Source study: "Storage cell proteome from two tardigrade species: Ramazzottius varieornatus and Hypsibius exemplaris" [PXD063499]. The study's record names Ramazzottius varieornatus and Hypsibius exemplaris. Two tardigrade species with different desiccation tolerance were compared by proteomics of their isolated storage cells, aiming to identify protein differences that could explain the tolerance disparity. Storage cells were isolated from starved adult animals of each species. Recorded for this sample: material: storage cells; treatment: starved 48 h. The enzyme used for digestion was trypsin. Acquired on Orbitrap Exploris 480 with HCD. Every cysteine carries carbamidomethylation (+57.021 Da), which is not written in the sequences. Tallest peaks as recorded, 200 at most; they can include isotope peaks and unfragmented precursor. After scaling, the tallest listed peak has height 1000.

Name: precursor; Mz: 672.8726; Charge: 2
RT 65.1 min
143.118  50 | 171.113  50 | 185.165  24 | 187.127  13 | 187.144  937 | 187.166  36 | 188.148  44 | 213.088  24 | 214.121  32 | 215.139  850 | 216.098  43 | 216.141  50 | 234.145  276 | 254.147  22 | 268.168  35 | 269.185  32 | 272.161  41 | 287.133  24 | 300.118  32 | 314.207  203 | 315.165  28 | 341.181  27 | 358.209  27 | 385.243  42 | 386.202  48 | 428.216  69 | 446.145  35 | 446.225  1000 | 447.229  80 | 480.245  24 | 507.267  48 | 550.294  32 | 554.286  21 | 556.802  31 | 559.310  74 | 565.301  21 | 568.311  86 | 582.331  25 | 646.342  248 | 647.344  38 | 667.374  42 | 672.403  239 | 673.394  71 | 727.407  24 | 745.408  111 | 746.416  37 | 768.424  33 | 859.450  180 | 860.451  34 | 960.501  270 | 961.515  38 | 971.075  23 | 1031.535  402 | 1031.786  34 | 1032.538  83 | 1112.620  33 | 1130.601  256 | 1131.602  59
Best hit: TLVATNVSIPDSK, 99%
Molecular formula: C58H101N15O21; Error: +0.7 ppm; Bond coverage: 9 of 12; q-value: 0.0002; Source protein: Mitochondrial pyruvate carrier (RvY_17292-1, A0A1D1W1M0); Protein positions: 122-134; Observed mass: 1343.731 Da
Peak annotations:
mz,ion
143.118,VA-28 internal
171.113,VA internal
187.144,a2
188.148,a2 M+1
213.088,PD internal
214.121,NV internal
215.139,b2
216.098,TN internal
216.141,b2 M+1
234.145,y2
272.161,VAT internal
287.133,ATN internal
300.118,PDS internal
314.207,b3
315.165,y6-17(2+)
385.243,b4
386.202,VATN internal
428.216,y4-18
446.225,y4
447.229,y4 M+1
507.267,y10-18(2+)
556.802,y11-18(2+)
559.310,y5
582.331,b6-18
646.342,y6
647.344,y6 M+1
745.408,y7
746.416,y7 M+1
768.424,b8-18
859.450,y8
860.451,y8 M+1
960.501,y9
1031.535,y10
1032.538,y10 M+1
1130.601,y11
1131.602,y11 M+1